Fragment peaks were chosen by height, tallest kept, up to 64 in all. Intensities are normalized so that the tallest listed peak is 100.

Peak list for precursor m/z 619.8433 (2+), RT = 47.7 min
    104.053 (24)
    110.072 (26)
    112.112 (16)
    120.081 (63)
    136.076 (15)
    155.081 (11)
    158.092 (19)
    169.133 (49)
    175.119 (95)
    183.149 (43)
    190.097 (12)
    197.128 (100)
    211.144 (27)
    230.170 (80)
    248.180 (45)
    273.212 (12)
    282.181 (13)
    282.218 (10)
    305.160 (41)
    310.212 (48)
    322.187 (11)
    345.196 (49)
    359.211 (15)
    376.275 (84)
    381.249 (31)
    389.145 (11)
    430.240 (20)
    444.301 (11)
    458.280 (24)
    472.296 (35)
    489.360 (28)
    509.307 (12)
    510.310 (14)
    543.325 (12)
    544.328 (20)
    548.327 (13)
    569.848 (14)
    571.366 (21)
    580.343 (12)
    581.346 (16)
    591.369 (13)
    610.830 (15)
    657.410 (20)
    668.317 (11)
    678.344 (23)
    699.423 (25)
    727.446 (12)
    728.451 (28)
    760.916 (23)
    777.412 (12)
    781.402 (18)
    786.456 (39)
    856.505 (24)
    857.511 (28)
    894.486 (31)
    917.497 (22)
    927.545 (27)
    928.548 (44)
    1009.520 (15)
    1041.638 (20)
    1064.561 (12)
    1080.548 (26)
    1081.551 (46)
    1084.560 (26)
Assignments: y1+ 175.119 | whole tag 230.170 | imm(F) 120.081 | b1+ 345.196 | y2-NH3+ 305.160 | b5+ 786.456 | y7+ 894.486 | b4+ 699.423 | imm(M) 104.053 | b2+ 458.280 | b6+ 917.497 | b3+ 571.366 | y1-NH3+ 158.092 | y6+ 781.402 | b7+ 1064.561 | y5+ 668.317 | y2+ 322.187
Best candidate: [TMT6plex]-DILQSMFR (99%)
Modifications: a TMT 6/10/11-plex tag on the N-terminus; Precursor error: +2.3 ppm; Backbone bonds with an ion: 7 of 7; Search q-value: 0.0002; Observed mass: 1237.672 Da; Stretches of unproven order: none

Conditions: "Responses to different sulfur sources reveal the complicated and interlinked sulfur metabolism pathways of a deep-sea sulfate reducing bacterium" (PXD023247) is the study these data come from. Sample species: Oceanidesulfovibrio marinus. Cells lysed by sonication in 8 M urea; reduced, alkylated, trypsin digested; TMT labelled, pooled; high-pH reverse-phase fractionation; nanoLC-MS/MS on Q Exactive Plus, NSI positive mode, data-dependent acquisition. The protease used was trypsin. Instrument: Q Exactive Plus; fragmentation: HCD.